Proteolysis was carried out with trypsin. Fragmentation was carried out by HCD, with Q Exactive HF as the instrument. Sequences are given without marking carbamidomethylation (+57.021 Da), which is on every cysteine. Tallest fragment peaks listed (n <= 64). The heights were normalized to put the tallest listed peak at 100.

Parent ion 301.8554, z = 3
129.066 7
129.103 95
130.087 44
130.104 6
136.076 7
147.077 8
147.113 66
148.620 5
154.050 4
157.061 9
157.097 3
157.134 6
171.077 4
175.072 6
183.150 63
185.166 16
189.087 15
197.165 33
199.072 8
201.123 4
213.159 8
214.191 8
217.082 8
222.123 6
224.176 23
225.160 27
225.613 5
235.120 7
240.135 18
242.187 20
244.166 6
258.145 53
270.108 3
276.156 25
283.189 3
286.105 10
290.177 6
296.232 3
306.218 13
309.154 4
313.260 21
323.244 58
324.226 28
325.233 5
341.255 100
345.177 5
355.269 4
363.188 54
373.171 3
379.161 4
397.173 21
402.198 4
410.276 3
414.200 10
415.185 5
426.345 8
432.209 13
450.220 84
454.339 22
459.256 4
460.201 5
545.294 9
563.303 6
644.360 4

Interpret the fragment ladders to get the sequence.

From precursor m/z 301.8554 and charge 3+, the neutral mass comes to 902.544 Da.

y ladder (C-terminus first), start = water + proton (19.018):
y1 147.113: +128.095 = K
y2 276.156: +129.043 = E
y3 363.188: +87.032 = S
y4 450.220: +87.032 = S
y5 563.303: +113.083 = L/I
Interval from the last y ion to the full peptide (MH+): 340.25 = unidentified residues

From the N-terminus, the b series, with one proton (1.007) as its origin:
b2 242.187: +241.180 = possibly K + L/I (order not shown)
b3 341.255: +99.068 = V
b4 454.339: +113.084 = L/I

Putting the steps together: [241.180 Da]VLSSEK. This is not a full sequence. L = Leu or Ile.

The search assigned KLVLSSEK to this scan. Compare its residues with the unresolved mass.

KL weighs 241.179, for the gap of 241.180.
Peptide mass: 902.544 Da (calculated).

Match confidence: 0.99
Identified fragments:
- 129.103: y_1-H2O
- 130.087: y_1-NH3
- 130.104: y_1-H2O M+1
- 147.077: internal SS-CO
- 147.113: y_1
- 157.061: internal SS-H2O
- 175.072: internal SS
- 185.166: internal LV-CO
- 189.087: internal SE-CO
- 199.072: internal SE-H2O
- 201.123: internal LS
- 213.159: internal LV
- 214.191: a_2
- 217.082: internal SE
- 224.176: b_2-H2O
- 225.160: b_2-NH3
- 225.613: y_4^2
- 242.187: b_2
- 258.145: y_2-H2O
- 276.156: y_2
- 313.260: a_3
- 323.244: b_3-H2O
- 324.226: b_3-NH3
- 341.255: b_3
- 345.177: y_3-H2O
- 363.188: y_3
- 426.345: a_4
- 432.209: y_4-H2O
- 450.220: y_4
- 454.339: b_4
- 545.294: y_5-H2O
- 563.303: y_5
- 644.360: y_6-H2O